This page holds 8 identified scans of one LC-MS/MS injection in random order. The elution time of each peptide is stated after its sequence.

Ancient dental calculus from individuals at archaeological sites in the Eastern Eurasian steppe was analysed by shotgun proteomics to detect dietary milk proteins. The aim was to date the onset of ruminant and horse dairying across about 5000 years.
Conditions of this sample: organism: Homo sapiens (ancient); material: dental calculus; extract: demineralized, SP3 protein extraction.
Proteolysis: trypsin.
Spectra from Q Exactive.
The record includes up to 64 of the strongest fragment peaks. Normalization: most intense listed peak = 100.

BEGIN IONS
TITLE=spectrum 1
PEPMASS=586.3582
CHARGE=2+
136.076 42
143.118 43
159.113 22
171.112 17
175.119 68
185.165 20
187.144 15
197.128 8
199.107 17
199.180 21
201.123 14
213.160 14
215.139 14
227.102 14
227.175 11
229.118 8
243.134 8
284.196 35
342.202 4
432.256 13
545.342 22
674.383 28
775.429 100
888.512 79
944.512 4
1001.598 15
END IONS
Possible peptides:
1) GIILTELSAVR [0.99]
Fragment ions: 775.429 (y(7)); 888.512 (y(8)); 175.119 (y(1)); 143.118 (a(2)); 284.196 (b(3)); 674.383 (y(6)); 545.342 (y(5)); 199.180 (II-CO internal); 171.112 (b(2)); 1001.598 (y(9)); 187.144 (LT-CO internal); 215.139 (LT internal); 201.123 (LS internal); 432.256 (y(4)); 227.175 (II internal); 243.134 (EL internal); 197.128 (LT-H2O internal)
Retention time: 73.4 min

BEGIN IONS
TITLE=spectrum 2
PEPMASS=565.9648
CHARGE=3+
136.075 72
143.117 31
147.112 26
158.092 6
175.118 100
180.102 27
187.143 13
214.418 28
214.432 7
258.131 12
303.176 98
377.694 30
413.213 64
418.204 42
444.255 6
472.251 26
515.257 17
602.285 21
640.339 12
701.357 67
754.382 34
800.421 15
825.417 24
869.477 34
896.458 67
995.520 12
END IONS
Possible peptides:
1) TRVDPANAAVVSPDAGR [0.99]
Fragment ions: 175.118 (y(1)); 303.176 (y(3)); 701.357 (y(7)); 896.458 (b(9)); 413.213 (b(8) 2+); 418.204 (y(4)); 754.382 (b(7)); 377.694 (b(7) 2+); 472.251 (b(4)); 825.417 (b(8)); 602.285 (y(6)); 515.257 (y(5)); 800.421 (y(8)); 995.520 (b(10)); 258.131 (y(5) 2+); 640.339 (b(6)); 158.092 (y(1)-NH3); 444.255 (a(4))
Retention time: 36.2 min

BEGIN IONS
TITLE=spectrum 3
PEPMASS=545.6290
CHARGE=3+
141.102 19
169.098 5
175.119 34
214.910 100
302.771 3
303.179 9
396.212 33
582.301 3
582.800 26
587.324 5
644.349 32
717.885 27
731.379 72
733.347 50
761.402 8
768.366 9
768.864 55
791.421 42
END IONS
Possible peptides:
1) LSHRPAELSGGQVQR [0.99]
Fragment ions: 731.379 (y(7)); 791.421 (b(7)); 175.119 (y(1)); 396.212 (b(7) 2+); 644.349 (y(6)); 717.885 (y(13) 2+); 141.102 (PA-CO internal); 303.179 (y(2)); 761.402 (y(14) 2+); 169.098 (PA internal); 587.324 (y(5))
Retention time: 24.7 min

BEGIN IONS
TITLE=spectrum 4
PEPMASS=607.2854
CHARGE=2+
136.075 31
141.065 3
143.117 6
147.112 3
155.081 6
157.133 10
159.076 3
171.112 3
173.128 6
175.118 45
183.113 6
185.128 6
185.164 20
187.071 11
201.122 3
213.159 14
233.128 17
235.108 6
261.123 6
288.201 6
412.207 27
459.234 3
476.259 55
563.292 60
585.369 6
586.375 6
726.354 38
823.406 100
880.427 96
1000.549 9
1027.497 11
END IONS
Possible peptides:
1) ADFGPYSPGFR [0.99]
Fragment ions: 823.406 (y(7)); 880.427 (y(8)); 563.292 (y(5)); 476.259 (y(4)); 175.118 (y(1)); 726.354 (y(6)); 136.075 (Imm-Y); 412.207 (y(7) 2+); 233.128 (PY-CO internal); 1027.497 (y(9)); 187.071 (b(2)); 261.123 (PY internal); 155.081 (GP internal); 459.234 (y(4)-NH3); 159.076 (a(2))
Retention time: 55.8 min

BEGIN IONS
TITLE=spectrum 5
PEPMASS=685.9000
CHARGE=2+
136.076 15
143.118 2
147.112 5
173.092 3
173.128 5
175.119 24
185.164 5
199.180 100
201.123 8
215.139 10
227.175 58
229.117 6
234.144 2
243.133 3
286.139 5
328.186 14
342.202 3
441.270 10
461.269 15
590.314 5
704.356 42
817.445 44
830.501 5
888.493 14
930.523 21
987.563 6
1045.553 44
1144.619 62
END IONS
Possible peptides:
1) LIVDLINEGGISK [0.99]
Fragment ions: 199.180 (a(2)); 1144.619 (y(11)); 227.175 (b(2)); 1045.553 (y(10)); 817.445 (y(8)); 704.356 (y(7)); 930.523 (y(9)); 461.269 (y(5)); 328.186 (IVD internal); 441.270 (b(4)); 201.123 (IS internal); 229.117 (DL internal); 173.128 (IS-CO internal); 590.314 (y(6)); 147.112 (y(1)); 342.202 (DLI internal); 234.144 (y(2))
Retention time: 72.1 min

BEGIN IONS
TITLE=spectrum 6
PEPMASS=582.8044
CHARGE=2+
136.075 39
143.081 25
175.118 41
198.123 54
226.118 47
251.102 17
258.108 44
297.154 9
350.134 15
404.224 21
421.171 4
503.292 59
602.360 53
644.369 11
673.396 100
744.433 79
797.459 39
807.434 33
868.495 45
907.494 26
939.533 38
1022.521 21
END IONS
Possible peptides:
1) AADYAAVVATGR [0.99]
Fragment ions: 673.396 (y(7)); 744.433 (y(8)); 503.292 (y(5)); 602.360 (y(6)); 258.108 (b(3)); 175.118 (y(1)); 136.075 (Imm-Y); 907.494 (y(9)); 143.081 (b(2)); 1022.521 (y(10)); 404.224 (y(4)); 350.134 (ADY internal); 421.171 (b(4))
Retention time: 42.6 min

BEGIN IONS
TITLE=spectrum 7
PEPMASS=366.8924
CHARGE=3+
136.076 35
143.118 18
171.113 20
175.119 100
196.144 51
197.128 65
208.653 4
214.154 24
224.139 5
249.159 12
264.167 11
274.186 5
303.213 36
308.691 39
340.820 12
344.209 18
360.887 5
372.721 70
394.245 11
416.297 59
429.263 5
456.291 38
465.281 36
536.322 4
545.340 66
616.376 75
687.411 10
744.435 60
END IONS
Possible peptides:
1) QILGAAEIKR [0.99]
Fragment ions: 175.119 (y(1)); 616.376 (y(5)); 372.721 (y(7) 2+); 545.340 (y(4)); 744.435 (y(7)); 416.297 (y(3)); 308.691 (y(5) 2+); 465.281 (b(5)-H2O); 303.213 (y(2)); 214.154 (a(2)); 171.113 (LG internal); 344.209 (y(6) 2+); 143.118 (LG-CO internal); 394.245 (b(4)-H2O); 264.167 (y(4)-H2O 2+); 687.411 (y(6)); 224.139 (b(2)-H2O); 429.263 (y(8) 2+); 360.887 (precursor-H2O 3+); 536.322 (b(6)-H2O); 208.653 (y(3) 2+)
Retention time: 38.4 min

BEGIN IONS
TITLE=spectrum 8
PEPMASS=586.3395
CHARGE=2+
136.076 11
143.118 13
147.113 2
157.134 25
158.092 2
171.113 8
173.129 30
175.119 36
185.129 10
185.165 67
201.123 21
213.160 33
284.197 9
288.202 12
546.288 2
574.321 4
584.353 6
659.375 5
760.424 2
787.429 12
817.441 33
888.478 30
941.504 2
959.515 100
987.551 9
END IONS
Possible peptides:
1) LVAAGTIEELR [0.99]
Fragment ions: 959.515 (y(9)); 185.165 (a(2)); 175.119 (y(1)); 817.441 (y(7)); 213.160 (b(2)); 888.478 (y(8)); 143.118 (VA-CO internal); 288.202 (y(2)); 284.197 (b(3)); 171.113 (VA internal); 659.375 (y(5)); 546.288 (y(4)); 760.424 (y(6)); 941.504 (y(9)-H2O); 158.092 (y(1)-NH3)
Retention time: 54.7 min